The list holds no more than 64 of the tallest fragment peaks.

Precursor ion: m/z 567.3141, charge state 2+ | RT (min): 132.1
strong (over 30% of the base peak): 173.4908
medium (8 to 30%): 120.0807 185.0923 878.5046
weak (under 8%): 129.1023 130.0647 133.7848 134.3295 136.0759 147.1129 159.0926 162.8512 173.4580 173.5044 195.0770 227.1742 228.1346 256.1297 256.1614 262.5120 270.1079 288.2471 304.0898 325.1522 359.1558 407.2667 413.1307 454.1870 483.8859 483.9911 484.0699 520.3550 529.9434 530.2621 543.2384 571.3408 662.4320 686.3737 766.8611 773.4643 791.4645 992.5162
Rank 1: (+27.99)-VGASEAALFLK (0.90)
PTMs: formylation on the N-terminus | Theoretical neutral mass: 1132.6128 Da | Mass error: +0.7 ppm | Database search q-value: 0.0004 | Organism: Homo sapiens | Precursor neutral mass: 1132.614 Da | Order not shown by the fragments: V1-G2, F9-L10
Labelled peaks: y_1 = 147.1129; y_3 = 407.2667; y_4 = 520.3550; y_6 = 662.4320; y_7 = 791.4645; y_8 = 878.5046; b_2 = 185.0923; b_3 = 256.1297; b_6 = 543.2384; y_1-H2O = 129.1023; y_7-H2O = 773.4643; b_4-H2O = 325.1522; b_5-H2O = 454.1870; a_3 = 228.1346; int(ASEA) = 359.1558; immonium F = 120.0807

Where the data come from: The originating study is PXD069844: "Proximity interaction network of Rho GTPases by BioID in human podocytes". The sample originates from Homo sapiens. Sample conditions: material: immortalized podocytes, streptavidin pulldown; treatment: BioID bait Rac1; genotype: nucleotide-free mutant. Enzyme used for proteolysis: trypsin. What were the spectra measured on? Orbitrap Fusion.